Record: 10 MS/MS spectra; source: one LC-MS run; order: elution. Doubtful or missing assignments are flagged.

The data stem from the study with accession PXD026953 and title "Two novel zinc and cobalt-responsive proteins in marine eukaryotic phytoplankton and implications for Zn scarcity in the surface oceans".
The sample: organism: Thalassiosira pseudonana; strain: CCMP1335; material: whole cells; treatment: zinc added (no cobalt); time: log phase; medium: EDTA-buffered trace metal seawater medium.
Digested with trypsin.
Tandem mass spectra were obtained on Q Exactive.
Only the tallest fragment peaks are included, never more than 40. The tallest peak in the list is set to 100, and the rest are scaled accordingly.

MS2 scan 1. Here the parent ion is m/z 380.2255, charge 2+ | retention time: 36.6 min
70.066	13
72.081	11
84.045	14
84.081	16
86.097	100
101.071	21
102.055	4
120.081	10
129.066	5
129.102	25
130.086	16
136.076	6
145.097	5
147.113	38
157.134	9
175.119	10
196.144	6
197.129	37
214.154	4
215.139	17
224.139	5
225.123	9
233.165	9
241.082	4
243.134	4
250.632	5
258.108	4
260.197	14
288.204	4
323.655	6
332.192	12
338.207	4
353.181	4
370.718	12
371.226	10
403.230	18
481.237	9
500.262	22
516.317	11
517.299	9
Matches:
  ELLAGQK via the M+1 peak	fairly confident
Bond coverage: 4 of 6
Peak identities:
70.066	13	?
72.081	11	?
84.045	14	imm(E-H2O)
84.081	16	imm(K-NH3)
86.097	100	imm(L/I)
101.071	21	imm(Q)
102.055	4	a1
120.081	10	?
129.066	5	internal AG
129.102	25	y1-H2O
130.086	16	y1-NH3
136.076	6	?
145.097	5	?
147.113	38	y1
157.134	9	?
175.119	10	?
196.144	6	?
197.129	37	?
214.154	4	?
215.139	17	a2
224.139	5	?
225.123	9	b2-H2O
233.165	9	?
241.082	4	?
243.134	4	b2
250.632	5	?
258.108	4	?
260.197	14	?
288.204	4	?
323.655	6	?
332.192	12	y3
338.207	4	b3-H2O
353.181	4	?
370.718	12	precursor-H2O^2+
371.226	10	?
403.230	18	y4
481.237	9	?
500.262	22	?
516.317	11	y5
517.299	9	?

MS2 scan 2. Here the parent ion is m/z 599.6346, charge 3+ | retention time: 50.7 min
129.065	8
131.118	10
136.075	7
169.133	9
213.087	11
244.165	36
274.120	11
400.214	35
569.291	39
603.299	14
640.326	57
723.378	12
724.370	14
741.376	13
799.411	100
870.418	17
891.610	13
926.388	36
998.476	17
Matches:
  K(me)EEPAATEQPVTEEPK	doubtful
  KE(me)EPAATEQPVTEEPK	doubtful
  KEE(me)PAATEQPVTEEPK	doubtful
Peak identities (first sequence):
129.065	8	?
131.118	10	?
136.075	7	?
169.133	9	?
213.087	11	?
244.165	36	y2
274.120	11	?
400.214	35	y7^2+
569.291	39	b5
603.299	14	y5
640.326	57	b6
723.378	12	?
724.370	14	?
741.376	13	b7
799.411	100	y7
870.418	17	b8
891.610	13	?
926.388	36	?
998.476	17	b9

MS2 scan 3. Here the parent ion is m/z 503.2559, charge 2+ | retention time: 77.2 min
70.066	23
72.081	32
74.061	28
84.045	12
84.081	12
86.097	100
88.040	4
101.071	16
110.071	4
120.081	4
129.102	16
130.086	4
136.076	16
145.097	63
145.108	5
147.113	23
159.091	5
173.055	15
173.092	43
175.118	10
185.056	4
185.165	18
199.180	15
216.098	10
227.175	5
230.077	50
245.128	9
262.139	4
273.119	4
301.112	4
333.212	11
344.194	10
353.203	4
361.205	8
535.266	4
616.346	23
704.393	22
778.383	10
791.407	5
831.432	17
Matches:
  DGGAPFVVDK via the M+1 peak	confident
Bond coverage: 6 of 9
Peak identities:
70.066	23	imm(P)
72.081	32	imm(V)
74.061	28	?
84.045	12	?
84.081	12	imm(K-NH3)
86.097	100	?
88.040	4	a1
101.071	16	?
110.071	4	?
120.081	4	imm(F)
129.102	16	y1-H2O
130.086	4	y1-NH3
136.076	16	?
145.097	63	?
145.108	5	?
147.113	23	y1
159.091	5	?
173.055	15	b2
173.092	43	?
175.118	10	?
185.056	4	?
185.165	18	?
199.180	15	?
216.098	10	?
227.175	5	?
230.077	50	b3
245.128	9	?
262.139	4	y2
273.119	4	a4
301.112	4	b4
333.212	11	?
344.194	10	y6-NH3^2+
353.203	4	?
361.205	8	y3
535.266	4	?
616.346	23	?
704.393	22	y6
778.383	10	?
791.407	5	?
831.432	17	?

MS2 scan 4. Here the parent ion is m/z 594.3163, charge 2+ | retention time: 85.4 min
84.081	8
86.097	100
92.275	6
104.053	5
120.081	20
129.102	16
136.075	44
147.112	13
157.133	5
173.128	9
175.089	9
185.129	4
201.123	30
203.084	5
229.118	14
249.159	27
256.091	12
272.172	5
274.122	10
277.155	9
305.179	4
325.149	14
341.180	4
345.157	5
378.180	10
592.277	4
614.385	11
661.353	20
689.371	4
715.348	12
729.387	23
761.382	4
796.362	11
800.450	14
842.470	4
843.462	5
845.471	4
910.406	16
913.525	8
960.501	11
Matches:
  MAAAIAESVAPR via the M+1 peak	leaning
Peak identities:
84.081	8	?
86.097	100	imm(L/I)
92.275	6	?
104.053	5	imm(M)
120.081	20	?
129.102	16	?
136.075	44	?
147.112	13	?
157.133	5	?
173.128	9	?
175.089	9	a2
185.129	4	?
201.123	30	?
203.084	5	b2
229.118	14	?
249.159	27	?
256.091	12	?
272.172	5	y2
274.122	10	b3
277.155	9	?
305.179	4	?
325.149	14	?
341.180	4	?
345.157	5	b4
378.180	10	?
592.277	4	?
614.385	11	?
661.353	20	?
689.371	4	?
715.348	12	?
729.387	23	y7
761.382	4	?
796.362	11	?
800.450	14	?
842.470	4	y8
843.462	5	?
845.471	4	?
910.406	16	?
913.525	8	?
960.501	11	?

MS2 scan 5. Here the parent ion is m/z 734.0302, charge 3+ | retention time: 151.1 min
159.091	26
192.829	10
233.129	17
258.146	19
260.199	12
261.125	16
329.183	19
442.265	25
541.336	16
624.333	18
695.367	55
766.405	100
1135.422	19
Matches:
  SGIALVDKC(cam)C(cam)GSAIAASNYLK via the M+2 peak	fairly confident
Bond coverage: 8 of 20
Peak identities:
159.091	26	?
192.829	10	?
233.129	17	?
258.146	19	b3
260.199	12	y2
261.125	16	?
329.183	19	b4
442.265	25	b5
541.336	16	b6
624.333	18	y5
695.367	55	y6
766.405	100	y7
1135.422	19	?

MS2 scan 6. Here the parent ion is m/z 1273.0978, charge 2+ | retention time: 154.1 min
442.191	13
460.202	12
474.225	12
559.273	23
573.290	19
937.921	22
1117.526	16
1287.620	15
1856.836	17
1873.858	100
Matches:
  VVSSDAIPDGWMGLDNGPASTAEQK	tentative
Peak identities:
442.191	13	?
460.202	12	?
474.225	12	?
559.273	23	b6
573.290	19	?
937.921	22	?
1117.526	16	y11
1287.620	15	y13
1856.836	17	y18-NH3
1873.858	100	y18

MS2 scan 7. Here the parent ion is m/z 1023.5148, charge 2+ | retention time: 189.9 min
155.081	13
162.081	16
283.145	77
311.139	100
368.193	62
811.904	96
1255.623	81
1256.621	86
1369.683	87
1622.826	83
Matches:
  FYLPGVNPYSFTEGEVVK	tentative
Peak identities:
155.081	13	internal PG
162.081	16	?
283.145	77	a2
311.139	100	b2
368.193	62	internal PGVN
811.904	96	y15^2+
1255.623	81	y11
1256.621	86	y11 13C
1369.683	87	y12
1622.826	83	y15

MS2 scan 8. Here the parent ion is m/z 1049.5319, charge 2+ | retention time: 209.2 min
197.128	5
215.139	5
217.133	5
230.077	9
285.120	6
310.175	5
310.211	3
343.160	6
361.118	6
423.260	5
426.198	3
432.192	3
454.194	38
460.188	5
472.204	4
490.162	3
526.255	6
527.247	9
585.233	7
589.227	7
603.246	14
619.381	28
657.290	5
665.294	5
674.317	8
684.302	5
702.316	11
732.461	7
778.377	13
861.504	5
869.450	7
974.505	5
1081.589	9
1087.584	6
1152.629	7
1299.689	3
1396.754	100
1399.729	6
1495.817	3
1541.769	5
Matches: unknown

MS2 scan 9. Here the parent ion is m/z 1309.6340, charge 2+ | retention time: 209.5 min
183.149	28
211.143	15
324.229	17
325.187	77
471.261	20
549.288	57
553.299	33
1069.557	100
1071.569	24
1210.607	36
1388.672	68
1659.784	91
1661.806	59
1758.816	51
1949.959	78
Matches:
  PINLDGSYVGDVGFDPFYLSSIDK	fairly confident
Bond coverage: 7 of 23
Peak identities:
183.149	28	a2
211.143	15	b2
324.229	17	?
325.187	77	b3
471.261	20	?
549.288	57	y5
553.299	33	b5
1069.557	100	y9
1071.569	24	?
1210.607	36	?
1388.672	68	y12
1659.784	91	y15
1661.806	59	?
1758.816	51	?
1949.959	78	?

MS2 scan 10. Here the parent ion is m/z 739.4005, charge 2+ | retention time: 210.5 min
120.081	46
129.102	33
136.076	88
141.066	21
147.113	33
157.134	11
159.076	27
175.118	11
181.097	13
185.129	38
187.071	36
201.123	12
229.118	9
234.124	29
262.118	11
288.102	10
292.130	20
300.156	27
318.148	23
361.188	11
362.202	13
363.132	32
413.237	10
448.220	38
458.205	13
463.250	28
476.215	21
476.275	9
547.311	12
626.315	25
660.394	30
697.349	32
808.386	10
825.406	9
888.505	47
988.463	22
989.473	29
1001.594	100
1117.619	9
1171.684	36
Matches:
  GTM(ox)GIIDILADLTK via the M+1 peak	confident
Bond coverage: 9 of 13
Peak identities:
120.081	46	?
129.102	33	y1-H2O
136.076	88	?
141.066	21	b2-H2O
147.113	33	y1
157.134	11	?
159.076	27	b2
175.118	11	?
181.097	13	?
185.129	38	?
187.071	36	?
201.123	12	?
229.118	9	?
234.124	29	?
262.118	11	?
288.102	10	b3-H2O
292.130	20	?
300.156	27	internal LAD
318.148	23	internal M(ox)GI
361.188	11	?
362.202	13	?
363.132	32	b4
413.237	10	internal DILA
448.220	38	a5
458.205	13	b5-H2O
463.250	28	?
476.215	21	b5
476.275	9	y4
547.311	12	y5
626.315	25	?
660.394	30	y6
697.349	32	?
808.386	10	?
825.406	9	?
888.505	47	y8
988.463	22	?
989.473	29	?
1001.594	100	y9
1117.619	9	?
1171.684	36	y11